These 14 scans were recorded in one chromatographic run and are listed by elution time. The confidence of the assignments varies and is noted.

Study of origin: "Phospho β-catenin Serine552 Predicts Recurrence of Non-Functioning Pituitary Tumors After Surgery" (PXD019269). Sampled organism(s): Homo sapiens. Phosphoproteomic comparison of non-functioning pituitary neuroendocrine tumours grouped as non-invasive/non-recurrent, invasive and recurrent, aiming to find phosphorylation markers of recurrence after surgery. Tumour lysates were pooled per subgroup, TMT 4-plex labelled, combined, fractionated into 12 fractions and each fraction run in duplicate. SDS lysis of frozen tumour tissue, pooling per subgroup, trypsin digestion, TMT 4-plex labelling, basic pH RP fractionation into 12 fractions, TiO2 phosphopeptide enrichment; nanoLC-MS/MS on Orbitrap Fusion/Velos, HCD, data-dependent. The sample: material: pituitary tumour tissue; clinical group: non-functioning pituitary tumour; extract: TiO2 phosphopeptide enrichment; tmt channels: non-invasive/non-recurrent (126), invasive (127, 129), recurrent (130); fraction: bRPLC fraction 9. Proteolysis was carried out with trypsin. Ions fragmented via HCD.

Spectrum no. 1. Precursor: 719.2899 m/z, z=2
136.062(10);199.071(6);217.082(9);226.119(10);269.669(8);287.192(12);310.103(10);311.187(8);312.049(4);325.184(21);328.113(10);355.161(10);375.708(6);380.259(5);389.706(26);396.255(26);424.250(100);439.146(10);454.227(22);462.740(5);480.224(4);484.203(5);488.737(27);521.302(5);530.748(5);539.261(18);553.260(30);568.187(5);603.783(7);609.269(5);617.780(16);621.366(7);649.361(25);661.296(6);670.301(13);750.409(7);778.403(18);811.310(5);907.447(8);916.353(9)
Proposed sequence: (tmt)-GHPQEES(ph)EES (0.98)
Calculated monoisotopic mass: 1436.5660 Da
Marked peaks: {"287.192": "b1", "424.250": "b2", "521.302": "b3", "649.361": "b4", "778.403": "b5", "389.706": "b5^2+", "907.447": "b6", "454.227": "b6^2+", "217.082": "y2-18", "916.353": "y8-98", "488.737": "b7-98^2+", "553.260": "b8-98^2+", "617.780": "b9-98^2+", "396.255": "a2", "621.366": "a4", "750.409": "a5", "670.301": "precursor-98^2+", "226.119": "internal-PQ", "355.161": "internal-PQE", "484.203": "internal-PQEE"}

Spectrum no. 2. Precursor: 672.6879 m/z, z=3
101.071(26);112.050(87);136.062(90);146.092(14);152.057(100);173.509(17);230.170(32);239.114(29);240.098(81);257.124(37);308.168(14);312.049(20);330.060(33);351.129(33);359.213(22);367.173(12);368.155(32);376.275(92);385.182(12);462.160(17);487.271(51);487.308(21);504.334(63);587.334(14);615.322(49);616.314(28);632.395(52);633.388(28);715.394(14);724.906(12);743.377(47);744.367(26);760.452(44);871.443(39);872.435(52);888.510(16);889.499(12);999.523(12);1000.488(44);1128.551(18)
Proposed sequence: (tmt)-EQQQQQ(deam)QQQQQK(tmt) (0.35); else (tmt)-EQQQQ(deam)QQQQQQK(tmt) (0.35); else (tmt)-EQQQ(deam)QQQQQQQK(tmt) (0.20); else (tmt)-EQQ(deam)QQQQQQQQK(tmt) (0.05)
These differ only in where the modification sits.
Marked peaks, assuming the first: {"376.275": "y1", "504.334": "y2", "632.395": "y3", "760.452": "y4", "888.510": "y5", "359.213": "b1", "487.271": "b2", "615.322": "b3", "743.377": "b4", "871.443": "b5", "1000.488": "b6", "1128.551": "b7", "487.308": "y2-17", "587.334": "a3", "715.394": "a4", "257.124": "internal-QQ", "385.182": "internal-QQQ", "101.071": "immonium Q", "230.170": "tag ion"}

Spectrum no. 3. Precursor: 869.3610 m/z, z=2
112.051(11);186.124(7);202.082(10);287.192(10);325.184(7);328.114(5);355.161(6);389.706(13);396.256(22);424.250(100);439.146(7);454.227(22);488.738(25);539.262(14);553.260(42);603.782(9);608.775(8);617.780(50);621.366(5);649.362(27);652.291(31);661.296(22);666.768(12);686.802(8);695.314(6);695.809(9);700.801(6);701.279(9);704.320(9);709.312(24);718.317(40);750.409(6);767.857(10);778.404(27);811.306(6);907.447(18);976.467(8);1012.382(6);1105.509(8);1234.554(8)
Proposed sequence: (tmt)-GHPQEES(ph)EESNVS (0.99)
Calculated monoisotopic mass: 1736.7093 Da
Marked peaks: {"287.192": "b1", "424.250": "b2", "649.362": "b4", "778.404": "b5", "907.447": "b6", "454.227": "b6^2+", "666.768": "b9^2+", "976.467": "b7-98", "488.738": "b7-98^2+", "1105.509": "b8-98", "553.260": "b8-98^2+", "1234.554": "b9-98", "617.780": "b9-98^2+", "661.296": "b10-98^2+", "701.279": "b10-18^2+", "718.317": "b11-98^2+", "767.857": "b12-98^2+", "396.256": "a2", "621.366": "a4", "750.409": "a5", "202.082": "internal-SN", "355.161": "internal-PQE"}

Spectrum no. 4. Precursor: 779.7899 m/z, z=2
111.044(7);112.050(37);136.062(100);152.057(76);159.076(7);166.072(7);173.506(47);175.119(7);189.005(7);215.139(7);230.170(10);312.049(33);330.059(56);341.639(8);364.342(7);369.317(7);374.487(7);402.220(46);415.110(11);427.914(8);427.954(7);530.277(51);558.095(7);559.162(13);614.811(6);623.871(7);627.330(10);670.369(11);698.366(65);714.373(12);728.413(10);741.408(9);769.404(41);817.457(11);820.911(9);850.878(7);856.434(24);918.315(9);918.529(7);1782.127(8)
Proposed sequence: (tmt)-GDQPAASGDS(ph)DDD (0.99)
Calculated monoisotopic mass: 1557.5671 Da
Marked peaks: {"402.220": "b2", "530.277": "b3", "627.330": "b4", "698.366": "b5", "769.404": "b6", "856.434": "b7", "670.369": "a5", "741.408": "a6", "230.170": "tag ion"}

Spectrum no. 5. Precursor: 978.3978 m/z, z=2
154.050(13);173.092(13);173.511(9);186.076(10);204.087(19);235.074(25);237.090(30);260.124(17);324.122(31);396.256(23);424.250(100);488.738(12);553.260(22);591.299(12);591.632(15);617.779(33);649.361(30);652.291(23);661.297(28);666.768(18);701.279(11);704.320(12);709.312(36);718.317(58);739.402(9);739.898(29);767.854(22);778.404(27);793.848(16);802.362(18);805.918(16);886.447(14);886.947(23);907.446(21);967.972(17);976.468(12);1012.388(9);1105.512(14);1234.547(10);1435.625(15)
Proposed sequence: (tmt)-GHPQEES(ph)EESNVSM(ox)A (0.99)
Calculated monoisotopic mass: 1954.7819 Da
Marked peaks: {"237.090": "y2", "324.122": "y3", "424.250": "b2", "649.361": "b4", "778.404": "b5", "907.446": "b6", "666.768": "b9^2+", "173.092": "y2-64", "260.124": "y3-64", "976.468": "b7-98", "488.738": "b7-98^2+", "1105.512": "b8-98", "553.260": "b8-98^2+", "1234.547": "b9-98", "617.779": "b9-98^2+", "661.297": "b10-98^2+", "701.279": "b10-18^2+", "1435.625": "b11-98", "718.317": "b11-98^2+", "767.854": "b12-98^2+", "396.256": "a2", "235.074": "internal-SM(ox)"}

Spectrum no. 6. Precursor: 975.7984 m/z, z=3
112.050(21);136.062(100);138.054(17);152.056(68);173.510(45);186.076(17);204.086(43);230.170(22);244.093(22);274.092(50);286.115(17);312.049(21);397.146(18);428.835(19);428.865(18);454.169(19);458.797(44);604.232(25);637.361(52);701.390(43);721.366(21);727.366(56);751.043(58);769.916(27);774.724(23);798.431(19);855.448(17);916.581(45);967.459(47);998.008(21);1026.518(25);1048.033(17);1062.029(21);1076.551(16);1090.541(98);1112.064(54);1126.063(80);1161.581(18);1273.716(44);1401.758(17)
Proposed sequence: (tmt)-LK(tmt)TDNAGDQHGGGGGGGGGAGAAGGGGGGEN (0.90)
Calculated monoisotopic mass: 2924.3763 Da
Marked peaks: {"604.232": "y8", "916.581": "b4", "458.797": "b4^2+", "1273.716": "b8", "637.361": "b8^2+", "1401.758": "b9", "701.390": "b9^2+", "769.916": "b10^2+", "798.431": "b11^2+", "855.448": "b13^2+", "998.008": "b18^2+", "1026.518": "b19^2+", "1062.029": "b20^2+", "1090.541": "b21^2+", "1126.063": "b22^2+", "1161.581": "b23^2+", "244.093": "y2-18", "230.170": "tag ion"}

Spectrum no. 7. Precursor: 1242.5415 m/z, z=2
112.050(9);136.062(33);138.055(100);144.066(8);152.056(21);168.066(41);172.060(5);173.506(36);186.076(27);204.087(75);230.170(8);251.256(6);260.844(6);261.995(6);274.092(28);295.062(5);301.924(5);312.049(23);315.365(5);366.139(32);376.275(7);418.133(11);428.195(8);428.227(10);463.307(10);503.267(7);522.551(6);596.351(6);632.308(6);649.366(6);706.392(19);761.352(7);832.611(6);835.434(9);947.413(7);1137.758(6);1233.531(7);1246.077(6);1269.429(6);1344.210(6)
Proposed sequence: (tmt)-GSEEEGEGEEEEEEGGESK(tmt) (0.90)
Calculated monoisotopic mass: 2483.0713 Da
Marked peaks: {"376.275": "y1", "463.307": "y2", "649.366": "y4", "706.392": "y5", "835.434": "y6", "503.267": "b3", "632.308": "b4", "761.352": "b5", "947.413": "b7", "1233.531": "precursor-18^2+", "230.170": "tag ion"}

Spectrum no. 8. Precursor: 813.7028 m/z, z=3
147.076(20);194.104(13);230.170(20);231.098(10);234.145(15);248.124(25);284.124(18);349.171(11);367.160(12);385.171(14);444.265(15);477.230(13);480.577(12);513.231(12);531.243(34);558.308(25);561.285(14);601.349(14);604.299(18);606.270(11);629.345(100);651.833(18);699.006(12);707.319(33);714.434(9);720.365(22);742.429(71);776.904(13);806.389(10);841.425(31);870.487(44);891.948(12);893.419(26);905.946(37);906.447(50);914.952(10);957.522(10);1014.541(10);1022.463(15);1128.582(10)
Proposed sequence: (tmt)-GEDS(ph)SEEK(tmt)HLEEPGETQ (0.50); else (tmt)-GEDSS(ph)EEK(tmt)HLEEPGETQ (0.40)
These differ only in where the modification sits.
Marked peaks, assuming the first: {"147.076": "y1", "248.124": "y2", "531.243": "y5", "231.098": "y2-17", "513.231": "y5-18", "1022.463": "y9-17", "651.833": "b8-98^2+", "720.365": "b9-98^2+", "776.904": "b10-98^2+", "841.425": "b11-98^2+", "905.946": "b12-98^2+", "284.124": "internal-EPG", "385.171": "internal-PGET", "230.170": "tag ion", "906.447": "b12-98^2+ 13C"}

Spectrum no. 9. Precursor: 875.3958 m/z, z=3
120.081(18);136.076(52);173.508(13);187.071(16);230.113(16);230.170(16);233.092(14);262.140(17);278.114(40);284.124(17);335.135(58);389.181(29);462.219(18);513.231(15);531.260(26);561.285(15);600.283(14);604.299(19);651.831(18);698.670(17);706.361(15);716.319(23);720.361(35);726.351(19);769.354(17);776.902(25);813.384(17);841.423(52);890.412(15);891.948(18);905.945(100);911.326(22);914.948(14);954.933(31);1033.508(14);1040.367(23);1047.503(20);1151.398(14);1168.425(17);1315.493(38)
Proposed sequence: (tmt)-GEDS(ph)SEEK(tmt)HLEEPGETQNA (0.65); else (tmt)-GEDSS(ph)EEK(tmt)HLEEPGETQNA (0.25)
These differ only in where the modification sits.
Marked peaks, assuming the first: {"716.319": "y7", "531.260": "b3", "769.354": "b9^2+", "890.412": "b11^2+", "954.933": "b12^2+", "187.071": "y2-17", "600.283": "b4-98", "651.831": "b8-98^2+", "720.361": "b9-98^2+", "776.902": "b10-98^2+", "841.423": "b11-98^2+", "905.945": "b12-98^2+", "1047.503": "b15-98^2+", "230.113": "internal-TQ", "284.124": "internal-EPG", "513.231": "internal-PGETQ", "230.170": "tag ion"}

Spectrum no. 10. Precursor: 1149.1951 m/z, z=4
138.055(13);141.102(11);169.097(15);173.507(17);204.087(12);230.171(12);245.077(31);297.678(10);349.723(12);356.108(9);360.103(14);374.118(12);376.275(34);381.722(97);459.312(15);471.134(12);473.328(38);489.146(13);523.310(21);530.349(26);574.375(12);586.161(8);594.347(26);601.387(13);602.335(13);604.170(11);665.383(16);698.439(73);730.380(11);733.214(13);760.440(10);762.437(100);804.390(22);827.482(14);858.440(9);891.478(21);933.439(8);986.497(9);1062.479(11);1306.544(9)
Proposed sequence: K(tmt)EDSDEEEDDDSEEDEEDDEDEDEDEDEIEPAAM(ox)K(tmt) (0.85)
Calculated monoisotopic mass: 4592.7565 Da
Marked peaks: {"376.275": "y1", "523.310": "y2", "594.347": "y3", "297.678": "y3^2+", "665.383": "y4", "762.437": "y5", "381.722": "y5^2+", "891.478": "y6", "602.335": "b3", "804.390": "b5", "933.439": "b6", "1062.479": "b7", "1306.544": "b9", "530.349": "y3-64", "601.387": "y4-64", "698.439": "y5-64", "349.723": "y5-64^2+", "827.482": "y6-64", "459.312": "a2", "141.102": "internal-PA-28", "169.097": "internal-PA", "245.077": "internal-ED", "356.108": "internal-DEE-18", "360.103": "internal-EDD", "374.118": "internal-DEE", "489.146": "internal-EEDD", "230.171": "tag ion"}

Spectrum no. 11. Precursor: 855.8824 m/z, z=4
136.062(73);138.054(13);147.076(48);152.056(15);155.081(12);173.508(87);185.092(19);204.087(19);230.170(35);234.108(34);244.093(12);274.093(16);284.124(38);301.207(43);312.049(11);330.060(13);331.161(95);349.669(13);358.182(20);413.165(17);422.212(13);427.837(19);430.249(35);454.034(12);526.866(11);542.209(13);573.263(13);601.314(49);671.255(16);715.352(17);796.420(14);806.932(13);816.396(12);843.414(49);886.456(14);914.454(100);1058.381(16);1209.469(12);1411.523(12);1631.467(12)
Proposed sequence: (tmt)-AEGNNQAPGEEEEEEEEATNTHPPASLPSQ (0.90)
Calculated monoisotopic mass: 3419.5076 Da
Marked peaks: {"147.076": "y1", "234.108": "y2", "331.161": "y3", "796.420": "y8", "301.207": "b1", "430.249": "b2", "601.314": "b4", "715.352": "b5", "843.414": "b6", "914.454": "b7", "886.456": "a7", "155.081": "internal-PG", "185.092": "internal-PS", "284.124": "internal-PGE", "413.165": "internal-PGEE", "542.209": "internal-PGEEE", "671.255": "internal-PGEEEE", "230.170": "tag ion"}

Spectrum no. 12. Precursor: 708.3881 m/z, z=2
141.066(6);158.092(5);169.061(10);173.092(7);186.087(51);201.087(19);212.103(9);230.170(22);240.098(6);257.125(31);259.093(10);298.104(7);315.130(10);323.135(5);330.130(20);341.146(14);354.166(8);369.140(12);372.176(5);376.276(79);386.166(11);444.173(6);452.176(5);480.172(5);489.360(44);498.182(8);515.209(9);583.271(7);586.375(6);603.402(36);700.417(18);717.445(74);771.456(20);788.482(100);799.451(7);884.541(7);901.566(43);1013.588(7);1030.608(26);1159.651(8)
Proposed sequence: ANAEELANNLK(tmt) (0.99)
Calculated monoisotopic mass: 1414.7619 Da
Marked peaks: {"376.276": "y1", "489.360": "y2", "603.402": "y3", "717.445": "y4", "788.482": "y5", "901.566": "y6", "1030.608": "y7", "1159.651": "y8", "186.087": "b2", "257.125": "b3", "386.166": "b4", "515.209": "b5", "586.375": "y3-17", "700.417": "y4-17", "771.456": "y5-17", "884.541": "y6-17", "1013.588": "y7-17", "169.061": "b2-17", "240.098": "b3-17", "369.140": "b4-17", "498.182": "b5-17", "158.092": "a2", "173.092": "internal-AE-28", "201.087": "internal-AE", "259.093": "internal-EE", "315.130": "internal-NAE", "330.130": "internal-AEE", "354.166": "internal-EEL-18", "372.176": "internal-EEL", "444.173": "internal-NAEE", "230.170": "tag ion"}

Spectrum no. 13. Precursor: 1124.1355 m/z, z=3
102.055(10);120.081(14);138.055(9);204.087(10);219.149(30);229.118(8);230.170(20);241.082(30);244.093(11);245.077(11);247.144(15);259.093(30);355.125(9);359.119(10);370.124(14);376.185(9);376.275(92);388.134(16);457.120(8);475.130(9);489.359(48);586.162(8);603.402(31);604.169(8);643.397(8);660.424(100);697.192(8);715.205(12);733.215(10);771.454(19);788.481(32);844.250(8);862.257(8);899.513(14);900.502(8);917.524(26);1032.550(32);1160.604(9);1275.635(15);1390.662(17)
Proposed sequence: FVEEEDDDEEEEEENLDDQDEQGNLK(tmt) (0.90)
Calculated monoisotopic mass: 3369.3855 Da
Marked peaks: {"376.275": "y1", "489.359": "y2", "603.402": "y3", "660.424": "y4", "788.481": "y5", "917.524": "y6", "1032.550": "y7", "1160.604": "y8", "1275.635": "y9", "1390.662": "y10", "247.144": "b2", "376.185": "b3", "643.397": "y4-17", "771.454": "y5-17", "899.513": "y6-18", "900.502": "y6-17", "219.149": "a2", "229.118": "internal-VE", "241.082": "internal-EE-18", "244.093": "internal-EN", "245.077": "internal-ED", "259.093": "internal-EE", "359.119": "internal-DDQ", "370.124": "internal-EEE-18", "388.134": "internal-EEE", "475.130": "internal-EDDD", "102.055": "immonium E", "120.081": "immonium F", "230.170": "tag ion"}

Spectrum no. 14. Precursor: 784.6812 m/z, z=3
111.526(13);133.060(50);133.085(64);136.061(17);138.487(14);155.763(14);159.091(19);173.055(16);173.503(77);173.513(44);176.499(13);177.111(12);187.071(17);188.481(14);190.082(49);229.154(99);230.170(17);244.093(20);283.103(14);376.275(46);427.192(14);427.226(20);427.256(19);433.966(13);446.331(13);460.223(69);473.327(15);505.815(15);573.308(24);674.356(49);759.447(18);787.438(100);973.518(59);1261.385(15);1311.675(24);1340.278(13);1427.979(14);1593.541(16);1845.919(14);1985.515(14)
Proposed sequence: (tmt)-DN(deam)LTLWTSDQQDEEAGEGN (0.90)
Calculated monoisotopic mass: 2351.0240 Da
Marked peaks: {"133.060": "y1", "190.082": "y2", "460.223": "b2", "573.308": "b3", "674.356": "b4", "787.438": "b5", "973.518": "b6", "173.055": "y2-17", "759.447": "a5", "244.093": "internal-GEG", "159.091": "immonium W", "230.170": "tag ion"}